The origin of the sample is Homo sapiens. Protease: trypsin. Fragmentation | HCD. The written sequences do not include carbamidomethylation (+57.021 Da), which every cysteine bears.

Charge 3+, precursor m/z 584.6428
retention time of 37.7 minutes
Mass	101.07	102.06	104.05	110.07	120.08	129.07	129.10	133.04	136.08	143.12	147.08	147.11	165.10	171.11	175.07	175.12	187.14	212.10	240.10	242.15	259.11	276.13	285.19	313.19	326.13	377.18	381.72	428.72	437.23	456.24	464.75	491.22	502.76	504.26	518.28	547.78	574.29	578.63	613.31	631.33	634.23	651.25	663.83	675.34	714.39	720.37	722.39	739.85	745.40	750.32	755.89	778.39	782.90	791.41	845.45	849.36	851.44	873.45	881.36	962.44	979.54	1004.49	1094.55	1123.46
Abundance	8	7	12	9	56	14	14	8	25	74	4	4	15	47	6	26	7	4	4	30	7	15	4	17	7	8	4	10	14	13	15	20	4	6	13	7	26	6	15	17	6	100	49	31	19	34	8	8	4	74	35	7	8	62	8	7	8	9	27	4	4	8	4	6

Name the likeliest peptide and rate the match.
GLAAITMDKEYQQKR
Reliability: very high, 99%

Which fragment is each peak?
| m/z | ion |
|---|---|
| 101.07 | imm. Q |
| 102.06 | imm. E |
| 104.05 | imm. M |
| 136.08 | imm. Y |
| 143.12 | a2 |
| 171.11 | b2 |
| 175.12 | y1 |
| 242.15 | b3 |
| 285.19 | a4 |
| 313.19 | b4 |
| 547.78 | y8++ |
| 578.63 | precursor-H2O+++ |
| 613.31 | y9++ |
| 663.83 | y10++ |
| 720.37 | y11++ |
| 722.39 | y5 |
| 755.89 | y12++ |
| 782.90 | y13-NH3++ |
| 791.41 | y13++ |
| 851.44 | y6 |
| 979.54 | y7 |
| 1094.55 | y8 |